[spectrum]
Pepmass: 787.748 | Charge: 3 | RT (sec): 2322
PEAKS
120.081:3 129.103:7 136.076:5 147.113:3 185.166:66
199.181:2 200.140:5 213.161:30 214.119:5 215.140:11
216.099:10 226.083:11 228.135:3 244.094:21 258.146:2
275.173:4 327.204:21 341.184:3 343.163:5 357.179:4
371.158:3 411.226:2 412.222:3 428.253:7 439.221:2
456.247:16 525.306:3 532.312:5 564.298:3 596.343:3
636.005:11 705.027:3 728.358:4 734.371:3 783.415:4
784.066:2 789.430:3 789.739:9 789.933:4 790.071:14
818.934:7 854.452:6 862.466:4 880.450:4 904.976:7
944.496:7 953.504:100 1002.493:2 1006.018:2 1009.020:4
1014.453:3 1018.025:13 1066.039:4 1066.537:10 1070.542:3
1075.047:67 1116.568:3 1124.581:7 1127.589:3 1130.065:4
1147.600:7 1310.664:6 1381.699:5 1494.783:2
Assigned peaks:
y1	147.113
y2	275.173
y4	532.312
y6	734.371
y7	862.466
y10	1147.600
y11	1310.664
y12	1381.699
y13	1494.783
y14^2	783.415
y15^2	818.934
y16^2	854.452
y17^2	904.976
y18^2	953.504
y19^2	1018.025
y20^2	1075.047
y21^2	1124.581
b2	213.161
b3	327.204
b4	456.247
y1-H2O	129.103
y2-NH3	258.146
y18-H2O^2	944.496
y19-H2O^2	1009.020
y20-H2O^2	1066.039
y20-NH3^2	1066.537
b4-NH3	439.221
a2	185.166
a4	428.253
VN internal	214.119
NE-CO internal	216.099
NE-H2O internal	226.083
NE internal	244.094
PTAA internal	341.184
VNE internal	343.163
PTAAA internal	412.222
PTAAAL internal	525.306
immonium Y	136.076
Putative peptide: IVNEPTAAALAYGLDKSDKEQK [0.99]
Molecular formula: C103H169N27O36
Calculated mass: 2360.2224 Da
Matched intensity: 81%
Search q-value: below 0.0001
Neutral mass: 2360.222 Da

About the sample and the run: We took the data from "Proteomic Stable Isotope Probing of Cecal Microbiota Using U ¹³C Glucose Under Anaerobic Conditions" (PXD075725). Sample conditions: organism: mouse cecal microbiota; treatment: 100% U-13C glucose labelling; medium: deoxygenated M9 medium with 0.3 g/L sodium thioglycolate; setting: anaerobic incubation. enzyme=trypsin. Fragmentation by HCD; spectra measured on Orbitrap Fusion Lumos.